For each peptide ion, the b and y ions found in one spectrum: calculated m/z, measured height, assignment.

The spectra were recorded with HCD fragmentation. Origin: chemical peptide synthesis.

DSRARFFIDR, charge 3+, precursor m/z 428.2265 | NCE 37
175.119 100 y1
202.119 2 y3^2
203.066 3 b2
275.653 1 y4^2
290.146 28 y2
293.656 17 b5^2
359.167 7 b3
367.191 2 b6^2
403.230 56 y3
427.238 10 y6^2
430.204 3 b4
440.725 11 b7^2
462.756 41 y7^2
497.267 20 b8^2
550.298 32 y4
554.780 11 b9^2
697.367 14 y5

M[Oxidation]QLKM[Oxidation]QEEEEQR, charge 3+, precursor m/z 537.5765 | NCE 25
175.119 6 y1
276.101 37 b2
303.178 23 y2
345.656 3 y5^2
389.185 20 b3
396.691 14 b6^2
432.220 23 y3
461.212 46 b7^2
474.207 3 y7^2
517.280 6 b4
525.733 31 b8^2
547.725 9 y8^2
561.263 57 y4
590.255 11 b9^2
611.772 57 y9^2
654.776 6 b10^2
664.316 6 b5
668.314 100 y10^2
690.305 69 y5
732.343 11 y11^2
792.374 3 b6
819.348 14 y6
921.417 3 b7

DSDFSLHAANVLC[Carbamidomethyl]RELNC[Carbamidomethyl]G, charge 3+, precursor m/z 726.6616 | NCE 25
203.066 15 b2
236.070 76 y2
318.093 14 b3
350.113 31 y3
454.689 3 y7^2
463.197 2 y4
465.162 4 b4
472.709 4 b9^2
511.231 8 y8^2
529.731 28 b10^2
552.194 2 b5
579.265 35 b11^2
635.807 8 b12^2
748.341 9 y6
757.354 2 y13^2
793.873 13 b14^2
802.337 3 b7
857.412 10 y15^2
858.394 31 b15^2
873.374 3 b8
908.371 48 y7
914.936 70 b16^2
930.946 11 y16^2
944.411 7 b9
971.957 100 b17^2
988.459 11 y17^2
1021.455 18 y8
1058.454 27 b10
1157.522 19 b11
1270.606 3 b12

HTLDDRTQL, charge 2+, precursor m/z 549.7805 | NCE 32
132.102 1 y1
239.114 54 b2
361.208 2 y3
369.680 2 b6^2
420.204 1 b7^2
467.225 6 b4
484.233 36 b8^2
517.309 17 y4
582.252 2 b5
632.336 50 y5
747.363 31 y6
860.447 83 y7
961.495 100 y8

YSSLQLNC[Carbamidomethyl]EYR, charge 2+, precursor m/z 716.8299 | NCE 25
175.119 11 y1
251.103 24 b2
338.135 17 b3
338.182 18 y2
451.219 8 b4
467.225 10 y3
491.724 13 y7^2
548.266 11 y8^2
579.277 15 b5
591.782 15 y9^2
627.255 25 y4
635.298 8 y10^2
692.361 9 b6
741.298 83 y5
806.404 2 b7
854.383 100 y6
966.435 4 b8
982.441 87 y7
1095.525 19 y8
1182.557 31 y9
1269.589 10 y10